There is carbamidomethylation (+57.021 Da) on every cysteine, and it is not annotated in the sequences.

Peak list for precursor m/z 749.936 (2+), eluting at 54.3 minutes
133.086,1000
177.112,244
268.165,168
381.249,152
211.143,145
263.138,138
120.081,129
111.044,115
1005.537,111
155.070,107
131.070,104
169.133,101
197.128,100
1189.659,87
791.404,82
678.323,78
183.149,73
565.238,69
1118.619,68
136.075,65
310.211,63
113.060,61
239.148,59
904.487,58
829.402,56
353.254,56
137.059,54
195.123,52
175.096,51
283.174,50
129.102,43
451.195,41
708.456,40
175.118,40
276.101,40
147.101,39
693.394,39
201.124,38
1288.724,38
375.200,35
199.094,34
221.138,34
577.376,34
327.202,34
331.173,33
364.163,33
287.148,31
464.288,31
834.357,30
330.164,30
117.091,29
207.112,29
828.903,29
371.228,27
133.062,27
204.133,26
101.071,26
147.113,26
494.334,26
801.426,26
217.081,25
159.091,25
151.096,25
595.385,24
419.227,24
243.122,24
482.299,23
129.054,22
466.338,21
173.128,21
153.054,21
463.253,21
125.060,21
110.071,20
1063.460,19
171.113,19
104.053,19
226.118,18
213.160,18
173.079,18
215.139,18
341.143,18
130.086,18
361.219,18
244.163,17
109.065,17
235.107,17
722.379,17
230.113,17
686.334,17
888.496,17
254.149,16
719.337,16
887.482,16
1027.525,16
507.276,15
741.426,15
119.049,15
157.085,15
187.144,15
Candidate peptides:
1. IPVALTLLLNSCGK | very strong
Modifications: only the fixed ones
Elemental formula: C67H119N17O19S
Share of listed intensity explained: 30%
Bond coverage: 13 of 13
Neutral mass: 1497.857 Da
Annotation: 129.102 -> y1-H2O | 130.086 -> y1-NH3 | 147.113 -> y1 | 183.149 -> a2 | 204.133 -> y2 | 211.143 -> b2 | 268.165 -> int(PVA) | 310.211 -> b3 | 353.254 -> a4 | 364.163 -> y3 | 381.249 -> b4 | 451.195 -> y4 | 466.338 -> a5 | 482.299 -> int(PVALT) | 494.334 -> b5 | 565.238 -> y5 | 595.385 -> b6 | 678.323 -> y6 | 693.394 -> y13++ | 708.456 -> b7 | 741.426 -> parent-NH3++ | 791.404 -> y7 | 904.487 -> y8 | 1005.537 -> y9 | 1118.619 -> y10 | 1189.659 -> y11 | 1288.724 -> y12

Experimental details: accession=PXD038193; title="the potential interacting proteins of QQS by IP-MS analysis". The sample originates from Arabidopsis thaliana. The enzyme used for digestion was trypsin. Instrument = LTQ; fragmentation = HCD.